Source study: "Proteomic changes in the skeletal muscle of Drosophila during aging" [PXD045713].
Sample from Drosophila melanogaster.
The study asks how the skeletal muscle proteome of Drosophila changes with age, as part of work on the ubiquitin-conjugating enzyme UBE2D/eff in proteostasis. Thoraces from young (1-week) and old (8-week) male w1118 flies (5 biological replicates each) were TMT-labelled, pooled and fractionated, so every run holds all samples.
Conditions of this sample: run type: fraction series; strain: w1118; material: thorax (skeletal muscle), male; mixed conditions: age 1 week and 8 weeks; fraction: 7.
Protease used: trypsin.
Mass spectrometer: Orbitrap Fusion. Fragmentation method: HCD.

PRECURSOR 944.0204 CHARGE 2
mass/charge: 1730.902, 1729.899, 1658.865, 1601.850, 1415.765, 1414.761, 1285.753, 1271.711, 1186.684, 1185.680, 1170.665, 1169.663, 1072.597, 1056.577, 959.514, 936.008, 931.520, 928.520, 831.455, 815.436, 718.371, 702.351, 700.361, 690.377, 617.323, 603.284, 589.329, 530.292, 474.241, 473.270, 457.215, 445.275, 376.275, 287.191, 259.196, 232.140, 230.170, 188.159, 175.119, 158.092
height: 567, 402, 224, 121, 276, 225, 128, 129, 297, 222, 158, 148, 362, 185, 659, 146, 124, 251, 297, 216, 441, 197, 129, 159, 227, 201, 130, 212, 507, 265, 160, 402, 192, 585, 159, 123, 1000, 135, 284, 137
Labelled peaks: 158.092 is y1-NH3 | 175.119 is y1 | 230.170 is whole tag | 232.140 is y2 | 259.196 is a1 | 287.191 is b1 | 445.275 is a2 | 457.215 is y4-NH3 | 473.270 is b2 | 474.241 is y4 | 530.292 is b3 | 589.329 is a4 | 603.284 is y5 | 617.323 is b4 | 690.377 is a5 | 700.361 is b5-H2O | 702.351 is y6 | 718.371 is b5 | 815.436 is y7 | 831.455 is b6 | 928.520 is y8 | 931.520 is a7 | 959.514 is b7 | 1056.577 is y9 | 1072.597 is b8 | 1169.663 is y10 | 1170.665 is y10+i | 1185.680 is b9 | 1186.684 is b9+i | 1414.761 is y13 | 1415.765 is y13+i
Possible sequences:
* (+229.16)-GWGSTLQLLVENQGR: very strong
Modifications: a TMT 6/10/11-plex tag on the N-terminus; Formula: C80[13C]4H136N23[15N]O25; Explained intensity: 81%; Bond coverage: 13 of 14; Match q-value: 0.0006; From protein: Beta galactosidase, isoform A (Gal, Q9VMJ5); Position in protein: 489-503; Protein's organism: Drosophila melanogaster; Stretches of unproven order: N12-Q13